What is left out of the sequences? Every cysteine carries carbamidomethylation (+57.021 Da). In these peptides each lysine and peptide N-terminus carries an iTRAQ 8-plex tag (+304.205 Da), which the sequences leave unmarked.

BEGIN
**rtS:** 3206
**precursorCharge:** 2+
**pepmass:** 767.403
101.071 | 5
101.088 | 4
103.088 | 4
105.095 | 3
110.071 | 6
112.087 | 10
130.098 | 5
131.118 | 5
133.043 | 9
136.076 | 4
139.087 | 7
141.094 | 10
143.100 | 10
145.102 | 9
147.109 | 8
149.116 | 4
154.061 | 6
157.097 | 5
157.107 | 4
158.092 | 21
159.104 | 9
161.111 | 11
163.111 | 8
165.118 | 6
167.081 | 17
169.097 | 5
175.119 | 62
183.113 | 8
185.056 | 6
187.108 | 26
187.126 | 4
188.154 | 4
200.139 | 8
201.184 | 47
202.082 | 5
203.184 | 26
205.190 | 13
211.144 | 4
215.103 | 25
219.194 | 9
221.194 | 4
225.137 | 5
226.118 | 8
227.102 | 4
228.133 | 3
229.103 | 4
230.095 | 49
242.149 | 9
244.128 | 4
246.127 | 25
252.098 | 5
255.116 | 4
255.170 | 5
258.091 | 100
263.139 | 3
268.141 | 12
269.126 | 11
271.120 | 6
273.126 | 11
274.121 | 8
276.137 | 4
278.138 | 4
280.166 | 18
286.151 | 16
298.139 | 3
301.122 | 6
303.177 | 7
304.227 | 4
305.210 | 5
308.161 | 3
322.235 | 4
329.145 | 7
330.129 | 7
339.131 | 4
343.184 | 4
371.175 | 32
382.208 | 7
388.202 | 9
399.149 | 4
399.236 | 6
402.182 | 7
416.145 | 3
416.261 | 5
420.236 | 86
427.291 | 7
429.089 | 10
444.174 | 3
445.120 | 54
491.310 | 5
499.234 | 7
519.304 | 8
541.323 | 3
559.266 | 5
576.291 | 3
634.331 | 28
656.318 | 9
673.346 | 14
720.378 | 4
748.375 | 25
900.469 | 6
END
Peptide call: DVDNLPCLQR
Certainty: 99%
PTMs: only the fixed ones | Monoisotopic mass: 1532.7924 Da | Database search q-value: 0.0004 | Source protein: Leucine-rich repeat-containing protein 49 (Lrrc49, F7FG58) | Residues: 305-314 | Order taken from the database: none
Annotation:
- imm Q, 101.071
- imm R-NH3, 112.087
- imm C(cam), 133.043
- y1-H2O, 157.107
- y1-NH3, 158.092
- y1, 175.119
- y2-NH3, 286.151
- y2, 303.177
- whole tag, 305.210
- int VDN, 329.145
- int LPC, 371.175
- y3-NH3, 399.236
- int CLQ, 402.182
- y3, 416.261
- b1, 420.236
- a2, 491.310
- int PCLQ, 499.234
- b2, 519.304
- y4-NH3, 559.266
- y4, 576.291
- b3, 634.331
- y5-NH3, 656.318
- y5, 673.346
- a4, 720.378
- b4, 748.375
- y7, 900.469

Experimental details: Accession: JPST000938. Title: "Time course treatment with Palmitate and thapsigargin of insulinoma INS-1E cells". This one is from Rattus rattus. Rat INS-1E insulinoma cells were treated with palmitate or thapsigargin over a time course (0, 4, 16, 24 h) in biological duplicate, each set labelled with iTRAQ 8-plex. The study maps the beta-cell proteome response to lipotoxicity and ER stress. Sample details: material: INS-1E insulinoma cells; strain: INS-1E. Protein digestion was performed with trypsin. Data were collected with HCD fragmentation on LTQ Orbitrap Velos.